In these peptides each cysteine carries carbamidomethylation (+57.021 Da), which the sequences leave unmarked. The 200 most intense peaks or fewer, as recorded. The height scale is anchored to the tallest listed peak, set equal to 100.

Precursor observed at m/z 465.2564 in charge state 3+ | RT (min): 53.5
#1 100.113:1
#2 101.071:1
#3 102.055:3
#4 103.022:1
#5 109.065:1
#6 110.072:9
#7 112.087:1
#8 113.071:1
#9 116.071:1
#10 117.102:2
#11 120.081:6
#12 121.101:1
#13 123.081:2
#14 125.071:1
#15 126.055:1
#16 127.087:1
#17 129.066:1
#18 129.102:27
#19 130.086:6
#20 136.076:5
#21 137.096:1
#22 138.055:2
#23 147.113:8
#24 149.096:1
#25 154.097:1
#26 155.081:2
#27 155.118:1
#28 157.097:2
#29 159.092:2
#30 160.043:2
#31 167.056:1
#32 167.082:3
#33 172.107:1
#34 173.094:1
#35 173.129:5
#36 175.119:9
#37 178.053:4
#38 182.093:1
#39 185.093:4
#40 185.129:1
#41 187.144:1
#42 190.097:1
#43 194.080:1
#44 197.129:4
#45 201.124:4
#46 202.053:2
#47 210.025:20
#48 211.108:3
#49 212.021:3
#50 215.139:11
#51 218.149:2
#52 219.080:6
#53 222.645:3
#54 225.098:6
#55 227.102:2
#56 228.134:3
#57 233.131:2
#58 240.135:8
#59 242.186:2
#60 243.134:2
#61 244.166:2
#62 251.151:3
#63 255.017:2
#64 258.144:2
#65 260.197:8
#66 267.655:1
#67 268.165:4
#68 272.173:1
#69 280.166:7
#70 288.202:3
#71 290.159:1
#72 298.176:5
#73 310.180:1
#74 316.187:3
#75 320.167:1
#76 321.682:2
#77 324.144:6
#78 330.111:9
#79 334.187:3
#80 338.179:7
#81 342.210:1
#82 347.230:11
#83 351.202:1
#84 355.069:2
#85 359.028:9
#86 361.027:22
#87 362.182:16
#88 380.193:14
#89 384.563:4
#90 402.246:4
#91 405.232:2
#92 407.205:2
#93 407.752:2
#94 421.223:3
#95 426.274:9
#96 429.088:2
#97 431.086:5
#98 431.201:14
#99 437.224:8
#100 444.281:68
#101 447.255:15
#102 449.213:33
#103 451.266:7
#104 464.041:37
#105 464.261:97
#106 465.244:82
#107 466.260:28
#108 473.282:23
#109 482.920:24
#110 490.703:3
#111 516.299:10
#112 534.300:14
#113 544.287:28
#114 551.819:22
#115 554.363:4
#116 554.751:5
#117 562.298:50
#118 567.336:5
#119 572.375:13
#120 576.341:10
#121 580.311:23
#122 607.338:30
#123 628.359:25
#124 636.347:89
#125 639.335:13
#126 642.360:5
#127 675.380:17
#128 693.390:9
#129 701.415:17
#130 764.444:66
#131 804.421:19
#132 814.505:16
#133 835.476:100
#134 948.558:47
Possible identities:
  VQAM(ox)IAKYANLR | 90%
Theoretical neutral mass: 1392.7548 Da
Mass error: -5.3 ppm
Explained intensity: 25%
Bonds covered: 9 of 11
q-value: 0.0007
From protein: Glycerol-3-phosphate acyltransferase (CHLRE_06g273250v5, H9CTH0)
Protein positions: 362-373
Protein's organism: Chlamydomonas reinhardtii
Neutral mass: 1392.747 Da
Residues whose order the peaks leave open: V1-Q2, A3-M4
Peaks accounted for: 835.476 = y7, 636.347 = y5, 764.444 = y6, 948.558 = y8, 473.282 = y4, 639.335 = y11-NH3²⁺, 175.119 = y1, 136.076 = imm(Y), 402.246 = y3, 228.134 = b2, 211.108 = b2-NH3, 288.202 = y2, 112.087 = imm(R-NH3), 101.071 = imm(Q)
Likely also present: ELHSLLEKPSLK/3 at m/z 465.27, with 147.113 = y1, 243.134 = b2, 260.197 = y2, 347.230 = y3, 380.193 = b3, 444.281 = y4, 572.375 = y5, 580.311 = b5, 693.390 = b6, 701.415 = y6, 814.505 = y7

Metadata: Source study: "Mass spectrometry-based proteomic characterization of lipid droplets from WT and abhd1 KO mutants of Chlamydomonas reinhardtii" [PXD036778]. Taxon: Chlamydomonas reinhardtii. Protein digestion was performed with trypsin. Spectra from Q Exactive HF.